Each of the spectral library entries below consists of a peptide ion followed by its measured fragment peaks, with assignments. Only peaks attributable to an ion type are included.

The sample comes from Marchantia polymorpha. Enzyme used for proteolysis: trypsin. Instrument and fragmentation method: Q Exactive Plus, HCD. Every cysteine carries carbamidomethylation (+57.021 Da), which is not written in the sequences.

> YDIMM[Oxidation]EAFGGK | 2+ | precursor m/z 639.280
120.081 (18.9) (imm F)
129.102 (18.7) (y1-H2O)
130.086 (6.2) (y1-NH3)
136.075 (100.0) (imm Y)
147.113 (11.5) (y1)
204.134 (6.8) (y2)
251.102 (30.3) (a2)
261.155 (27.5) (y3)
279.097 (66.3) (b2)
392.180 (19.4) (b3)
408.223 (25.8) (y4)
443.693 (13.6) (y8^2)
479.260 (17.1) (y5)
500.234 (7.2) (y9^2)
608.303 (23.4) (y6)
691.339 (20.3) (y7-CH4SO)
755.335 (42.6) (y7)
822.379 (35.3) (y8-CH4SO)
886.378 (56.3) (y8)
935.462 (14.6) (y9-CH4SO)
999.457 (19.4) (y9)
1114.491 (17.2) (y10)
Est. probability: 0.98

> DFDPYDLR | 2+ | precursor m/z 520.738
120.081 (14.3) (imm F)
136.075 (1.6) (imm Y)
175.118 (7.5) (y1)
235.107 (100.0) (a2)
245.092 (3.1) (b2-H2O)
263.102 (24.0) (b2)
271.176 (1.4) (y2-NH3)
288.202 (42.0) (y2)
332.176 (20.7) (y5^2)
360.119 (2.0) (b3-H2O)
376.149 (4.9) (internal-DPY)
378.128 (5.2) (b3)
389.689 (2.2) (y6^2)
403.230 (6.3) (y3)
491.176 (1.5) (internal-DPYD)
566.289 (10.3) (y4)
645.331 (1.4) (y5-H2O)
646.321 (2.2) (y5-NH3)
663.344 (82.3) (y5)
761.348 (1.3) (y6-NH3)
778.370 (18.4) (y6)
Est. probability: 0.99

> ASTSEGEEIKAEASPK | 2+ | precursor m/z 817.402
129.102 (25.7) (y1-H2O)
147.113 (15.6) (y1)
159.076 (11.6) (b2)
226.155 (11.7) (y2-H2O)
242.113 (31.0) (b3-H2O)
244.165 (100.0) (y2)
329.146 (31.7) (b4-H2O)
331.198 (26.8) (y3)
347.155 (7.8) (b4)
384.222 (8.4) (y4-H2O)
402.234 (22.9) (y4)
458.191 (10.9) (b5-H2O)
476.195 (7.7) (b5)
531.281 (11.5) (y5)
579.799 (30.1) (y11^2)
602.316 (32.2) (y6)
635.316 (8.6) (y12-H2O^2)
644.325 (16.7) (y12^2)
687.840 (65.5) (y13^2)
729.358 (36.0) (y14-H2O^2)
730.408 (32.2) (y7)
738.366 (66.6) (y14^2)
773.292 (10.5) (b8-H2O)
781.881 (37.2) (y15^2)
791.300 (14.3) (b8)
808.391 (70.6) (p-H2O^2)
843.495 (28.5) (y8)
886.371 (8.7) (b9-H2O)
972.539 (29.2) (y9)
1101.567 (13.6) (y10)
1103.526 (11.5) (b11)
1158.599 (83.4) (y11)
1232.550 (21.0) (b12)
1287.640 (40.6) (y12)
1374.670 (21.9) (y13)
1390.627 (22.2) (b14)
Est. probability: 0.99

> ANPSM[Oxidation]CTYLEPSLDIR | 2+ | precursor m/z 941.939
157.097 (2.4) (internal-PS-CO)
169.061 (2.6) (b2-NH3)
175.119 (9.5) (y1)
185.092 (6.6) (internal-PS)
186.087 (13.8) (b2)
288.203 (58.0) (y2)
308.072 (3.1) (internal-M[Oxidation]C)
314.116 (12.0) (internal-PSM[Oxidation]-H2O)
332.127 (9.7) (internal-PSM[Oxidation])
352.160 (2.3) (b4-H2O)
370.172 (3.0) (b4)
403.229 (6.9) (y3)
492.158 (8.0) (internal-PSM[Oxidation]C)
499.196 (3.0) (b5-H2O)
500.181 (2.9) (b5-NH3)
516.314 (2.2) (y4)
517.206 (2.9) (b5)
593.205 (4.8) (internal-PSM[Oxidation]CT)
603.348 (3.3) (y5)
677.236 (2.7) (b6)
683.372 (1.9) (y6-NH3)
700.398 (100.0) (y6)
756.266 (5.6) (internal-PSM[Oxidation]CTY)
811.433 (3.5) (y7-H2O)
817.397 (15.0) (y14-CH4SO^2)
829.440 (39.3) (y7)
840.391 (6.3) (y14-H2O^2)
849.397 (54.0) (y14^2)
1054.431 (2.4) (b9)
1105.588 (25.0) (y9)
1183.472 (2.7) (b10)
1206.635 (17.4) (y10)
1366.668 (22.1) (y11)
1449.704 (4.1) (y12-CH4SO)
1513.699 (5.6) (y12)
1536.733 (3.2) (y13-CH4SO)
1600.734 (4.5) (y13)
1697.789 (2.2) (y14)
Est. probability: 0.99